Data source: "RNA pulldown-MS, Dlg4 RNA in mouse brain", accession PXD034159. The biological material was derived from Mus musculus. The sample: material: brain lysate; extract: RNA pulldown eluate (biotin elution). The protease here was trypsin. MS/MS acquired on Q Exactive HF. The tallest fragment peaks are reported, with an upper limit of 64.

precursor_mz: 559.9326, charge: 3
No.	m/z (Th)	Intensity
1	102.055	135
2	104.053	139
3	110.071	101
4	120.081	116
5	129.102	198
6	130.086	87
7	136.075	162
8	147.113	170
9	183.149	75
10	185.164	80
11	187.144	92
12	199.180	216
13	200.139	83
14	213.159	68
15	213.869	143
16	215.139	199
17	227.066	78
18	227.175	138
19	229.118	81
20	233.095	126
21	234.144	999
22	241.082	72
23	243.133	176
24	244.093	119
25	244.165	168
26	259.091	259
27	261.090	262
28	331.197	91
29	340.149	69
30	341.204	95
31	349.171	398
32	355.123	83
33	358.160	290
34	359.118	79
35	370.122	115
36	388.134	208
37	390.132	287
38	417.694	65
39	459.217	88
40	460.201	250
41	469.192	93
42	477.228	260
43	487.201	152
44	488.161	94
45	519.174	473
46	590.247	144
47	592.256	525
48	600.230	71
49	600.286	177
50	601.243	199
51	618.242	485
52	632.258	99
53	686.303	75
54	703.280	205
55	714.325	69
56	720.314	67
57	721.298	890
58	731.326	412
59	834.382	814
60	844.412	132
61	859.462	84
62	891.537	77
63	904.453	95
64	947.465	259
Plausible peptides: {"MEEEVLLLEDQN(+0.98)SK": "99%"}
Formula: C70H116N16O29S
Monoisotopic mass: 1676.7815 Da
Explained intensity: 80%
Bonds covered: 12 of 13
Source protein: Myosin-10 (Myh10, Q61879)
Residues: 983-996
Protein's organism: Mus musculus
Observed mass: 1676.776 Da
Residues whose order the peaks leave open: M1-E2
Fragment ions:
234.144 → y2
721.298 → y6
834.382 → y7
592.256 → y5
618.242 → b5
519.174 → b4
731.326 → b6
349.171 → y3
358.160 → internal EEV
390.132 → b3
261.090 → b2
477.228 → y4
947.465 → y8
259.091 → internal EE
460.201 → y4-NH3
199.180 → internal LL-CO
388.134 → internal EEE
215.139 → internal LE-CO
129.102 → y1-H2O
243.133 → internal LE
147.113 → y1
487.201 → internal EEEV
590.247 → a5
104.053 → imm(M)
227.175 → internal LL
102.055 → imm(E)
844.412 → b7
233.095 → a2
244.093 → internal DQ
370.122 → internal EEE-H2O
488.161 → internal EDQN(+0.98)
459.217 → y4-H2O
130.086 → y1-NH3
229.118 → internal EV
185.164 → internal VL-CO
359.118 → internal DQN(+0.98)
241.082 → internal EE-H2O
600.230 → b5-H2O
340.149 → internal EEV-H2O
213.159 → internal VL
417.694 → y7++